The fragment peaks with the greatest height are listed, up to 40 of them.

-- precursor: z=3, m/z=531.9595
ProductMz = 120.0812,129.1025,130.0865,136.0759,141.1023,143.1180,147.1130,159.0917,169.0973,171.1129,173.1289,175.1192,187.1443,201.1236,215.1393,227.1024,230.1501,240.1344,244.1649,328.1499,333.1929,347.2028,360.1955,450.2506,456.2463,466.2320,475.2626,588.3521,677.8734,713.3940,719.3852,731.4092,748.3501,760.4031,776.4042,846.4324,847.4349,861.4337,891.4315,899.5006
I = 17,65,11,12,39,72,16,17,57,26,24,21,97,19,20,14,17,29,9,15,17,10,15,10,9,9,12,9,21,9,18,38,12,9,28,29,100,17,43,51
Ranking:
- PAAPETKPAPSTIWK	confident
PTMs: none | Chemical formula: C74H116N18O21 | Share of listed intensity explained: 42% | Bonds covered: 7 of 14 | Precursor neutral mass: 1592.857 Da | Stretches of unproven order: P1-A2, P4-E5, T6-K7, P8-A9, P10-I13
What each peak is: 147.1130 -> y(1)+ +K | 333.1929 -> y(2)+ +W | 731.4092 -> y(6)+ | 899.5006 -> y(8)+ +PA | 450.2506 -> y(8)++ | 677.8734 -> y(12)++ | 713.3940 -> y(13)++ +A | 169.0973 -> b(2)+ +PA | 240.1344 -> b(3)+ +A | 466.2320 -> b(5)+ +PE | 129.1025 -> y(1)-H2O+ | 130.0865 -> y(1)-NH3+ | 846.4324 -> b(9)-NH3+ | 141.1023 -> a(2)+ | 328.1499 -> PET internal | 456.2463 -> PETK internal | 159.0917 -> imm W

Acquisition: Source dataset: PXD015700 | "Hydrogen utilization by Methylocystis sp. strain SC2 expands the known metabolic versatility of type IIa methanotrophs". The sample comes from Methylocystis hydrogenophila. Sample conditions: strain: SC2; material: cells. The sample was digested using trypsin. Mass spectrometer used: Q Exactive.